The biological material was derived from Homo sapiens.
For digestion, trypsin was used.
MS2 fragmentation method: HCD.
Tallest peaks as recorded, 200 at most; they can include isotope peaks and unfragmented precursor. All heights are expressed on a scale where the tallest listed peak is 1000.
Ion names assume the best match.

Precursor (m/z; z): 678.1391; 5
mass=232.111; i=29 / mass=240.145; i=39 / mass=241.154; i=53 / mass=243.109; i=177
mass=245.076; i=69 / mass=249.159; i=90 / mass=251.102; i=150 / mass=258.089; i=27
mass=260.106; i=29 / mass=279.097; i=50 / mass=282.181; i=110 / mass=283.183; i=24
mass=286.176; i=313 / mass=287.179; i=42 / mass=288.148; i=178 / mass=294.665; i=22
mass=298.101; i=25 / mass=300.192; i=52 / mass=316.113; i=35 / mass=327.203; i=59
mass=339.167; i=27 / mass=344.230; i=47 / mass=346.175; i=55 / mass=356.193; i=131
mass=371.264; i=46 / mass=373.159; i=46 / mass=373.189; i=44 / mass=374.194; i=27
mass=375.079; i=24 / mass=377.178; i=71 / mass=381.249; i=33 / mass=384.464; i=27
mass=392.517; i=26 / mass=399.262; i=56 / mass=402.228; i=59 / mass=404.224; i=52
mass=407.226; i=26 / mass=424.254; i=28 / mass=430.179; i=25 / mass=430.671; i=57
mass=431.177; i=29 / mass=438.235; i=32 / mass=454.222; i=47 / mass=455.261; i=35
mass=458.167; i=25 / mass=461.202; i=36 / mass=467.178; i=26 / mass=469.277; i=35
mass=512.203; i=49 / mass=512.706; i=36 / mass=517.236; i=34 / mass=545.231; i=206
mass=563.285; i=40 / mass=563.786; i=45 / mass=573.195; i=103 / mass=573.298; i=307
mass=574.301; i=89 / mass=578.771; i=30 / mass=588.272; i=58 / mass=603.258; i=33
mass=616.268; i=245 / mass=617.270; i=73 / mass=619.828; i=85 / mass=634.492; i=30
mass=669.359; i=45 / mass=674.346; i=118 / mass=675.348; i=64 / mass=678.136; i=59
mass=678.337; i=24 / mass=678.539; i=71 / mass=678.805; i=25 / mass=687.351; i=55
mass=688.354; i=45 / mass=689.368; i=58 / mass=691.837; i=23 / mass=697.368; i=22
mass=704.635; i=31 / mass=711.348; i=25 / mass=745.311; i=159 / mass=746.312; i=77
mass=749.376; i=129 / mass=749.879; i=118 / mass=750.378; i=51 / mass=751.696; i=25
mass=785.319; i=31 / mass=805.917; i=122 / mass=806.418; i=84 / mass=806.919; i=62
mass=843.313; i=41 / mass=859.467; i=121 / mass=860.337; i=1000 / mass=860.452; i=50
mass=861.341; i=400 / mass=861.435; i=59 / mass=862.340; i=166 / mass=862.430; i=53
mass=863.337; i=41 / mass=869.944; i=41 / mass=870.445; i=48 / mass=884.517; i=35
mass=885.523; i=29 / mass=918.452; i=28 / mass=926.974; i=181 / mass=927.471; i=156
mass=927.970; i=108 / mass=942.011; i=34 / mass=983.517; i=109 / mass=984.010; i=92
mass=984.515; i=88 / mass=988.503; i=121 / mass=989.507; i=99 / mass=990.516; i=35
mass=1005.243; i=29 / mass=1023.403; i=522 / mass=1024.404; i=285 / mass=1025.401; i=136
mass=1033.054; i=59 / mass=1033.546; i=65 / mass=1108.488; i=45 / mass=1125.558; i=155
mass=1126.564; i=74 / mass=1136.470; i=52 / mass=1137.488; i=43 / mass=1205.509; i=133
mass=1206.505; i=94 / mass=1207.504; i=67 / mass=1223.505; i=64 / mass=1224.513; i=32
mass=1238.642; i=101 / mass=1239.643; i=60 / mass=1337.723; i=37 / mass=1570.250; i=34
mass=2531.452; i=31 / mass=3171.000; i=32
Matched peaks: y3 +SDR (377.178), y5 +PV (573.298), y6 +T (674.346), y7 +K[+57.0215] (859.467), y8 +E (988.503), y9 +H (1125.558), y9++ (563.285), y10 +L (1238.642), y10++ (619.828), y11 +V (1337.723), y11++ (669.359), y12++ +C[+57.0215] (749.376), y13++ +L (805.917), y14++ +Q (869.944), y15++ +N (926.974), y16++ +L (983.517), y17++ +V (1033.054), b2 +RM (288.148), b4 +PC[+57.0215] (545.231), b5 +A (616.268), b6 +E (745.311), b6++ (373.159), b7 +D (860.337), b7++ (430.671), b8 +Y (1023.403), b8++ (512.203), b9 +L (1136.470), b10 +S (1223.505), y14-NH3++ (861.435), y15-NH3++ (918.452), b7-NH3 (843.313), b10-H2O (1205.509), b10-H2O++ (603.258), a4 (517.236), a5 (588.272), a9 (1108.488), p^5 (678.136), internal C[+57.0215]V-CO (232.111), internal NQ (243.109), internal ED (245.076), internal DY-CO (251.102), internal PC[+57.0215] (258.089), internal C[+57.0215]V (260.106), internal DY (279.097), internal LSV-H2O (282.181), internal SVV (286.176), internal AED-H2O (298.101), internal LSV (300.192), internal AED (316.113), internal VLN (327.203), internal LNQ (356.193), internal LC[+57.0215]V (373.189), internal LSVV (399.262), internal VLNQ (455.261), internal PC[+57.0215]AE (458.167), internal LNQL (469.277), internal PC[+57.0215]AED (573.195), internal LSV-H2O M+1 (283.183), internal SVV M+1 (287.179), b7++ M+1 (431.177), b8++ M+1 (512.706), y9++ M+1 (563.786), y5 M+1 (574.301), b5 M+1 (617.270), y6 M+1 (675.348), p^5 M+1 (678.337), p^5 M+2 (678.539), b6 M+1 (746.312), y12++ M+1 (749.879), y12++ M+2 (750.378), y13++ M+1 (806.418), y13++ M+2 (806.919), b7 M+1 (861.341), b7 M+2 (862.340), b7 M+3 (863.337), y14++ M+1 (870.445), y15++ M+1 (927.471), y15++ M+2 (927.970), y16++ M+1 (984.010), y16++ M+2 (984.515), y8 M+1 (989.507), y8 M+2 (990.516), b8 M+1 (1024.404), b8 M+2 (1025.401), y9 M+1 (1126.564), b10-H2O M+1 (1206.505), b10-H2O M+2 (1207.504), b10 M+1 (1224.513), y10 M+1 (1239.643)
Leading candidate: RMPC[+57.0215]AEDYLSVVLNQLC[+57.0215]VLHEK[+57.0215]TPVSDR (85%)
Formula: C144H236N42O46S3
Mass error: +0.3 ppm
Share of listed intensity explained: 85%
Bond coverage: 22 of 27
Organism: Homo sapiens
Observed mass: 3385.659 Da
Order not shown by the fragments: R1-M2, P3-C4, P24-V25, S26-R28